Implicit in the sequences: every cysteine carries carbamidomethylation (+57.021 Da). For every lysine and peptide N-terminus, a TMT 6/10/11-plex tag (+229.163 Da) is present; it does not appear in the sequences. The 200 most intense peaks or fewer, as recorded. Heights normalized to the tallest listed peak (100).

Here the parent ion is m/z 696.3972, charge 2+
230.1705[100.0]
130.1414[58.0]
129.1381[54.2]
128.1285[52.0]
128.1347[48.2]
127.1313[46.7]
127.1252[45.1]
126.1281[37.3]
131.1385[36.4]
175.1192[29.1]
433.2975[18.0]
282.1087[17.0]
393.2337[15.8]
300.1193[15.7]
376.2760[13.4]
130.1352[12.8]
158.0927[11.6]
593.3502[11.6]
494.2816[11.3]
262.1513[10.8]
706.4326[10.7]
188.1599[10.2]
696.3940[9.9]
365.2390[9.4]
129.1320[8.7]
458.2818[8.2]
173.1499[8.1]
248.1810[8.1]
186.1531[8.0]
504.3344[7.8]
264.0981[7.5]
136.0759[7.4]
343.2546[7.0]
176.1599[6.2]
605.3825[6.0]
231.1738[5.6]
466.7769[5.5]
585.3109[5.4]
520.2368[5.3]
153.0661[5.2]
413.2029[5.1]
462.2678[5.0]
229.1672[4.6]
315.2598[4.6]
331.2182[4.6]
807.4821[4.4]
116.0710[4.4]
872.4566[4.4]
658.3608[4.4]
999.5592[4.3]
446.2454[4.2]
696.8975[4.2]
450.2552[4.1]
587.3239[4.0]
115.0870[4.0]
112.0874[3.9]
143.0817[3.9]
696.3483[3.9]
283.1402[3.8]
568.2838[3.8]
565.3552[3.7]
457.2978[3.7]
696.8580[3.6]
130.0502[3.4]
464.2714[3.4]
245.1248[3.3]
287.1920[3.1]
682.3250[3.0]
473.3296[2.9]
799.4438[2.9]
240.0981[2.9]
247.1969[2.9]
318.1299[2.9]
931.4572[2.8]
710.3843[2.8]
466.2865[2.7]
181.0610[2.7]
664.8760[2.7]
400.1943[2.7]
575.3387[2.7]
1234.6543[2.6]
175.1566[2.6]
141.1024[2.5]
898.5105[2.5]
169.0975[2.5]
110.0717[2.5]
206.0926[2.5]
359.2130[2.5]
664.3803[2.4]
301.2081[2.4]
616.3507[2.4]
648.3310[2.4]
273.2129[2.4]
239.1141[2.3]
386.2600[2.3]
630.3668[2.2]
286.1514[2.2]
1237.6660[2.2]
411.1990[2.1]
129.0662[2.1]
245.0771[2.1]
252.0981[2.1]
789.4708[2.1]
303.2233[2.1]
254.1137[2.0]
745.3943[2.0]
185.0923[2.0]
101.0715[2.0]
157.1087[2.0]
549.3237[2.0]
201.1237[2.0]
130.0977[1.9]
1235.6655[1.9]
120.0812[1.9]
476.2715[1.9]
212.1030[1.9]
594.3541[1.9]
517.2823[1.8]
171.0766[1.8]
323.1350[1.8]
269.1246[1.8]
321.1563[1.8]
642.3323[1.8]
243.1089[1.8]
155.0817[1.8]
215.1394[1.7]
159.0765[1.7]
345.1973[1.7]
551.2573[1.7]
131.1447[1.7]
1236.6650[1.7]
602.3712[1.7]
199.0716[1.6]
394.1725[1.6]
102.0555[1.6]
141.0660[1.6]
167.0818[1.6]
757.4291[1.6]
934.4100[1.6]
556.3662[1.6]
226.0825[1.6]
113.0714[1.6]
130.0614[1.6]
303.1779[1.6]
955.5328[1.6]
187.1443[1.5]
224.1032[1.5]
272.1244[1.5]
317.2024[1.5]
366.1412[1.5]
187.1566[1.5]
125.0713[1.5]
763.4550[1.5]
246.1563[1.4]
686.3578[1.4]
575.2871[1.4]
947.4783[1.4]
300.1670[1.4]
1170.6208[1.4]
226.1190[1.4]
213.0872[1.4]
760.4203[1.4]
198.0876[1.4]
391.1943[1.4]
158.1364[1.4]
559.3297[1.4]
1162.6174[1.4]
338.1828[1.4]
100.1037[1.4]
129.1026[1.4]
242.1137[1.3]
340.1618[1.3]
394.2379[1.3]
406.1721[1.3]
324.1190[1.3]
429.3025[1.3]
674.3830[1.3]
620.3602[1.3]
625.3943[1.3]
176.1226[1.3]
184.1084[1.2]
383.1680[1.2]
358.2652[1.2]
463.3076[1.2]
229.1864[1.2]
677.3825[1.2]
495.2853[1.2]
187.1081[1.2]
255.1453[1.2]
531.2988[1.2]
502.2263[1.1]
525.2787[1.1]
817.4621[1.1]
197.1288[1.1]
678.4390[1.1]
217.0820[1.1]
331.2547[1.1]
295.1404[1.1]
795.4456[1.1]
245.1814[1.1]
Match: YTVITPANQR, probability 0.99
PTMs: only the fixed ones | Precursor error: +1.9 ppm | Matched intensity: 61% | Cleavages seen: 7 of 9 | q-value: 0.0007 | Precursor neutral mass: 1390.780 Da
Annotation:
101.0715 → imm(Q)
112.0874 → imm(R-NH3)
126.1281 → reporter
127.1252 → reporter
127.1313 → reporter
128.1285 → reporter
128.1347 → reporter
129.1320 → reporter
129.1381 → reporter
130.1352 → reporter
130.1414 → reporter
131.1385 → reporter
131.1447 → reporter
136.0759 → imm(Y)
157.1087 → y1-H2O
158.0927 → y1-NH3
175.1192 → y1
176.1226 → y1 iso1
230.1705 → tag ion
231.1738 → tag ion iso1
283.1402 → internal PAN
286.1514 → y2-NH3
303.1779 → y2
365.2390 → a1
393.2337 → b1
394.2379 → b1 iso1
400.1943 → y3-NH3
411.1990 → internal PANQ
466.2865 → a2
476.2715 → b2-H2O
494.2816 → b2
495.2853 → b2 iso1
565.3552 → a3
568.2838 → y5-NH3
575.3387 → b3-H2O
585.3109 → y5
593.3502 → b3
594.3541 → b3 iso1
678.4390 → a4
686.3578 → y6
696.3940 → precursor++
696.8975 → precursor++ iso1
706.4326 → b4
789.4708 → b5-H2O
799.4438 → y7
807.4821 → b5
898.5105 → y8
999.5592 → y9

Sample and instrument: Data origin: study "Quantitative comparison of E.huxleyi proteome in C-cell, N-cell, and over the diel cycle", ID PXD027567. The biological source of the sample is Emiliania huxleyi. Peptides were produced with trypsin as the protease. Instrument: Q Exactive HF; fragmentation: HCD.